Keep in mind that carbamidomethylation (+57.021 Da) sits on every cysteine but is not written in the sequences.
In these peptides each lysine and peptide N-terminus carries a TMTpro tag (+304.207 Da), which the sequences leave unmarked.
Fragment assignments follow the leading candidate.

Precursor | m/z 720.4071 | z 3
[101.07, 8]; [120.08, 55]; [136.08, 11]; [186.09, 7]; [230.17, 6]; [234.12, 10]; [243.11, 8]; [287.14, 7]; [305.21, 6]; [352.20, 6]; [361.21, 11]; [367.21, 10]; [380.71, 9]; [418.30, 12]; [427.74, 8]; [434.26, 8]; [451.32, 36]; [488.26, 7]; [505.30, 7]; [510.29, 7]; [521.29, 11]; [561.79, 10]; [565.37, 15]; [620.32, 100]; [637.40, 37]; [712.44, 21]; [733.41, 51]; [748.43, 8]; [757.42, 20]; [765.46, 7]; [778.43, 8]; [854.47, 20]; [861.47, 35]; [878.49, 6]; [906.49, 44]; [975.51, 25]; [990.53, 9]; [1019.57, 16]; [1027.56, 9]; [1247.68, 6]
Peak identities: 451.32 is y1 | 637.40 is y2 | 765.46 is y3 | 1027.56 is y5 | 521.29 is b2 | 778.43 is b5 | 906.49 is b6 | 1019.57 is b7 | 1247.68 is b9 | 748.43 is y3-NH3 | 878.49 is a6 | 287.14 is int TGQ | 101.07 is immonium Q | 120.08 is immonium F | 305.21 is intact tag
Sequence: SEVTGQLIDFQWK
P(correct): 99%
Competing matches: n/a
Modified residues: only the fixed ones
Molecular formula: C87[13C]14H157N19[15N]4O28
Theoretical neutral mass: 2158.1920 Da
Mass error: +3.5 ppm
Cleavages seen: 9 of 12
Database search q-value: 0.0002
Organism: Mus musculus
Neutral mass: 2158.199 Da
Probable second peptide in the scan: IFFYDAENPPGSEVLR/3 at m/z 720.04, with 565.37 is b2 | 712.44 is b3 | 757.42 is y7 | 854.47 is y8 | 990.53 is b5

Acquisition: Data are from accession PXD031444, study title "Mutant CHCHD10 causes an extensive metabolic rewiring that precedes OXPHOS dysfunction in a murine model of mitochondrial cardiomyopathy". Sample origin: Mus musculus. Sample conditions: material: heart. The peptides come from proteins digested with trypsin. Spectra were recorded on Orbitrap Fusion Lumos using HCD fragmentation.